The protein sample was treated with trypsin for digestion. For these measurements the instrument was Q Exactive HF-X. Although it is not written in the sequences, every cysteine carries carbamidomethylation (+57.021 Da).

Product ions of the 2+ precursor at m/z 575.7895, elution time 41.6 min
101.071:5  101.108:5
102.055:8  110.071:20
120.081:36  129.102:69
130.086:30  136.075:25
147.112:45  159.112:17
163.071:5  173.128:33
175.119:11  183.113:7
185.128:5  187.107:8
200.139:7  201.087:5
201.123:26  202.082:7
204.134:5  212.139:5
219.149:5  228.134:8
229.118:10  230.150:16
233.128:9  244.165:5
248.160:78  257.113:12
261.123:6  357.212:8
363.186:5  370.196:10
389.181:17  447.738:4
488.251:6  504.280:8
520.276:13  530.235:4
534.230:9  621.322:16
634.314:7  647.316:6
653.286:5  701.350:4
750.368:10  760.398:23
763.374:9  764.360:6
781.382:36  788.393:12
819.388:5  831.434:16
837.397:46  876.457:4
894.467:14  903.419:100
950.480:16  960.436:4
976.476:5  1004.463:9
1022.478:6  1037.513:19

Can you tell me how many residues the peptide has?
Length: 9 residues.

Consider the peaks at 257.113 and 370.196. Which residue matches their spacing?
The gap amounts to 113.083; the matching residue is leucine or isoleucine (L/I) at residue mass 113.084.

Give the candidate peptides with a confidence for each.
{"(fo)-DLLFRDDTK": "good, 90%"}

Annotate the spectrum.
147.112 is y1 +K, 248.160 is y2 +T, 363.186 is y3 +D, 634.314 is y5 +RD, 781.382 is y6 +F, 894.467 is y7 +L, 447.738 is y7(2+), 504.280 is y8(2+) +L, 257.113 is b2 +(fo)-DL, 370.196 is b3 +L, 788.393 is b6 +FRD, 903.419 is b7 +D, 1004.463 is b8 +T, 129.102 is y1-18, 130.086 is y1-17, 230.150 is y2-18, 763.374 is y6-18, 764.360 is y6-17, 876.457 is y7-18, 229.118 is a2, 760.398 is a6, 976.476 is a8, 534.230 is int(FRDD), 101.108 is imm. K, 120.081 is imm. F

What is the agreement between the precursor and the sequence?
The deviation from the calculated m/z of 575.7906 is -1.9 ppm.